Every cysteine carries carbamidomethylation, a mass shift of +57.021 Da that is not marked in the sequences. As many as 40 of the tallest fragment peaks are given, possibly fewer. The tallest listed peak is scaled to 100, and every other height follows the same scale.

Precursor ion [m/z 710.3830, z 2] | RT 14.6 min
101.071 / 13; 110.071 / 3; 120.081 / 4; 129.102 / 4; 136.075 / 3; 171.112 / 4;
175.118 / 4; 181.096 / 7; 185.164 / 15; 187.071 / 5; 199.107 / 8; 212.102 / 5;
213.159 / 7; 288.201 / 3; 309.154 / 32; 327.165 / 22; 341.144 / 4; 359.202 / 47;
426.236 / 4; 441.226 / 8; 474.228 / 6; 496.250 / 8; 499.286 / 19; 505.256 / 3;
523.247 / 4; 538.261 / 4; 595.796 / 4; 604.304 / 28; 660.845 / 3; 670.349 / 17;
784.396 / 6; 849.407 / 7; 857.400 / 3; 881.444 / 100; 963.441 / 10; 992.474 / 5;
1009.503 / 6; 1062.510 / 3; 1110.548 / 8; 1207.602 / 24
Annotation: 175.118: y1; 359.202: y3; 474.228: y4; 670.349: y6; 784.396: y7; 881.444: y8; 441.226: y8^2; 1009.503: y9; 505.256: y9^2; 1110.548: y10; 1207.602: y11; 604.304: y11^2; 660.845: y12^2; 213.159: b2; 327.165: y6-17^2; 992.474: y9-17; 496.250: y9-18^2; 595.796: y11-17^2; 185.164: a2; 171.112: internal-PT-28; 181.096: internal-PT-18; 199.107: internal-PT; 212.102: internal-PN; 309.154: internal-PNP; 523.247: internal-PNPVD; 538.261: internal-PTQPN; 101.071: imm(Q)
Sequence: VLPTQPNPVDPSR
Match probability: 0.99
PTMs: none; Formula: C62H102N18O20; Monoisotopic mass: 1418.7518 Da; Precursor mass error: -0.2 ppm; Explained intensity: 85%; Backbone bonds with an ion: 10 of 12; Stretches of unproven order: P8-V9, P11-S12

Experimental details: Organism(s): Canis lupus lupus. Recorded for this sample: material: periodontal ligament stem cells. Cleaved with trypsin. For these measurements the instrument was Q Exactive.